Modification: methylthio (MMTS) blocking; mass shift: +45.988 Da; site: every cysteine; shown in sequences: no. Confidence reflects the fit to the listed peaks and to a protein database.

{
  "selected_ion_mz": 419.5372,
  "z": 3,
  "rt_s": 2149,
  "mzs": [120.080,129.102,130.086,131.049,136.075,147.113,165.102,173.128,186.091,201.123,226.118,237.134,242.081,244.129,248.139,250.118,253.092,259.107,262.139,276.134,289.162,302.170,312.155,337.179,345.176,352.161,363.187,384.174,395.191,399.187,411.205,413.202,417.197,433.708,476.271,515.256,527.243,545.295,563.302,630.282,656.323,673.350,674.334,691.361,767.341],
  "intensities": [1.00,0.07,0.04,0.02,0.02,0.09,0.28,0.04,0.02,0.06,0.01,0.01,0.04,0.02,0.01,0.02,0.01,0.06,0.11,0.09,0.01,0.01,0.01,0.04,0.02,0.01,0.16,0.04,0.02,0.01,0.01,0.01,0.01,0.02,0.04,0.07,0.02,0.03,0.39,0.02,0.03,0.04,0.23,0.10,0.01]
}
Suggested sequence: NYIVHDPENR, good
Mods: none
Formula: C54H81N17O18
Calculated mass: 1255.5945 Da
Matched intensity: 7%
Cleavages seen: 5 of 9
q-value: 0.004
Neutral mass: 1255.590 Da
Residues whose order the peaks leave open: N1-I3, P7-E8, N9-R10
Labelled peaks: {"289.162": "y2", "515.256": "y4", "630.282": "y5", "767.341": "y6", "384.174": "y6(2+)", "433.708": "y7(2+)", "250.118": "a2", "136.075": "immonium Y"}
Apparently also in the isolation window: FQSLTDK (2+, m/z 419.72): y1 147.113, y2 262.139, b2 276.134, y3 363.187, y4 476.271, y5 563.302, y6 691.361

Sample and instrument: Organism of origin: Marchantia polymorpha. Cleaved with trypsin. The peptide ions were fragmented by HCD; the mass spectrometer was Orbitrap Exploris 480.